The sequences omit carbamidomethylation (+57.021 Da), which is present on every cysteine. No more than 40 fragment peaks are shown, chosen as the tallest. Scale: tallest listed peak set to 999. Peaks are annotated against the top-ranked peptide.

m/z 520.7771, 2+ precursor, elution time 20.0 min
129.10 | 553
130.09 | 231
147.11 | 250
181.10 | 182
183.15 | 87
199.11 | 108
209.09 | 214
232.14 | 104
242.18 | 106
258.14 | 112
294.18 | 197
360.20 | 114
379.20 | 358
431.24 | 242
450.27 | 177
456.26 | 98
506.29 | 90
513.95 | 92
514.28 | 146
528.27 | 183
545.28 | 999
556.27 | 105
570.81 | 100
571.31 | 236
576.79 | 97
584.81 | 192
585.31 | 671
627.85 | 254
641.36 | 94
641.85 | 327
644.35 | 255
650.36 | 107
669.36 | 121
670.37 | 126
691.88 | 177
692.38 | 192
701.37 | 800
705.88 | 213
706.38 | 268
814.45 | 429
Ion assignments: 232.14: y2 +GR | 360.20: y3 +Q | 431.24: y4 +A | 545.28: y5 +N | 644.35: y6 +V | 701.37: y7 +G | 814.45: y8 +L | 456.26: y9 2+ +P | 209.09: b2-H2O | 379.20: b4-H2O | 199.11: a2
What it could be:
* EPLGVNAQGR - 0.99
Monoisotopic mass: 1039.5411 Da; Explained intensity: 40%; Bonds covered: 8 of 9; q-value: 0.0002; Protein match: Cytoplasmic aconitate hydratase (Aco1, P28271); Position in protein: 573-582; Protein's organism: Mus musculus; Neutral mass: 1039.540 Da; Residues the ladder does not order: G9-R10

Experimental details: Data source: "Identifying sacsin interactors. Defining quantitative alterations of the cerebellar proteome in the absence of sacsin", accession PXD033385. Organisms in this study: Homo sapiens and Mus musculus. Conditions of this sample: strain: C57BL/6; material: cerebellum; genotype: Sacs knockout; extract: whole tissue lysate (8 M urea); method: Orbitrap Exploris 480. Proteins were proteolysed with trypsin. Dissociation method: HCD.